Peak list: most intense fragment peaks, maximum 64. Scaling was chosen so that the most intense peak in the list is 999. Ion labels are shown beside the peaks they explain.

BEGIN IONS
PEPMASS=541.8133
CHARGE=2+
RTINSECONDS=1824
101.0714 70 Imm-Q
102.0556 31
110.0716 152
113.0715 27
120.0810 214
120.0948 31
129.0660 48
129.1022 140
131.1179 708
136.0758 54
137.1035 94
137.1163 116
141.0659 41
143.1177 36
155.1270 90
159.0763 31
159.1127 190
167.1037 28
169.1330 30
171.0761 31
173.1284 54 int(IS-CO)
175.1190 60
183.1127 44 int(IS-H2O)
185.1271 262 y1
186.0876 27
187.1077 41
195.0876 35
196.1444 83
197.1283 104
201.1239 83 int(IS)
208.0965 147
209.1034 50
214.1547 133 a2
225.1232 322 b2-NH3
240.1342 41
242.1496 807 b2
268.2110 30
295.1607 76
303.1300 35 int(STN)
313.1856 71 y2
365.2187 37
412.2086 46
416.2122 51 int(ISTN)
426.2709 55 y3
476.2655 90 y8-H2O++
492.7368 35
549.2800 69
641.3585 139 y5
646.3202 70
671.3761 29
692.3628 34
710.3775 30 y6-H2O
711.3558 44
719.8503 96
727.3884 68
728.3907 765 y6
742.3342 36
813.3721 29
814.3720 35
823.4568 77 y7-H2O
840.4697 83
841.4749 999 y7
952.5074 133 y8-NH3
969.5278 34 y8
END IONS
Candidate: LQISTNLQR[Label:13C(6)15N(4)], near certain
Mods: a heavy SILAC label on R9
Precursor mass error: +0.1 ppm
Share of listed intensity explained: 55%
Backbone bonds with an ion: 7 of 8
Source protein: DNA repair protein RAD50 (RAD50, Q92878)
Species: Homo sapiens
Observed mass: 1081.612 Da
Residues the ladder does not order: T5-N6

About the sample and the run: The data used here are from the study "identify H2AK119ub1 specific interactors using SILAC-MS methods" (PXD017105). The sample material stems from Homo sapiens. Sample conditions: strain: HEK293T; material: nuclear extract pull-down; extract: mononucleosome pull-down, in-gel digest; bait: H2AK119ub1 mononucleosome and unmodified H2A mononucleosome mixed. Digestion: trypsin. Spectra from Q Exactive, fragmentation method HCD.